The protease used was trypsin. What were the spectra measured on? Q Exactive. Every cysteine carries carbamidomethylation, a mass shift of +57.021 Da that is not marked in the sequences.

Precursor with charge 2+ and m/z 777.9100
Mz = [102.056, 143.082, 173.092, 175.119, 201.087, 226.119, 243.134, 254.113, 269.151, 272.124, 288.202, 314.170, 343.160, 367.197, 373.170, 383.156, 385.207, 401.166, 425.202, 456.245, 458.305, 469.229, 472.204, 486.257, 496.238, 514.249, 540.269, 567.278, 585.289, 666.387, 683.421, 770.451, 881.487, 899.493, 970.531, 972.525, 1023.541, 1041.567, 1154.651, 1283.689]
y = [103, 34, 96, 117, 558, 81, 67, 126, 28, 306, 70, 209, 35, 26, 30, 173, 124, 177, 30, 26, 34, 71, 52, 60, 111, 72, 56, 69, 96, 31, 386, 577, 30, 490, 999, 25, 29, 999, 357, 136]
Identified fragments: 175.12 -> y1 +R, 288.20 -> y2 +L, 458.31 -> y4 +GL, 683.42 -> y6 +PQ, 770.45 -> y7 +S, 899.49 -> y8 +E, 970.53 -> y9 +A, 1041.57 -> y10 +A, 1154.65 -> y11 +L, 1283.69 -> y12 +E, 201.09 -> b2 +EA, 272.12 -> b3 +A, 401.17 -> b4 +E, 514.25 -> b5 +L, 585.29 -> b6 +A, 666.39 -> y6-NH3, 881.49 -> y8-H2O, 254.11 -> b3-H2O, 383.16 -> b4-H2O, 496.24 -> b5-H2O, 567.28 -> b6-H2O, 102.06 -> a1, 173.09 -> a2, 373.17 -> a4, 486.26 -> a5, 143.08 -> int(AA), 226.12 -> int(PQ), 243.13 -> int(EL), 314.17 -> int(AEL), 385.21 -> int(AAEL)
Leading candidate: EAAELAAESPQGLLR
Confidence in the match: 50%
Lower-ranked matches: EAAELAAESPQGILR (50%)
Mass alone cannot separate the I and L versions.
Observed mass: 1553.805 Da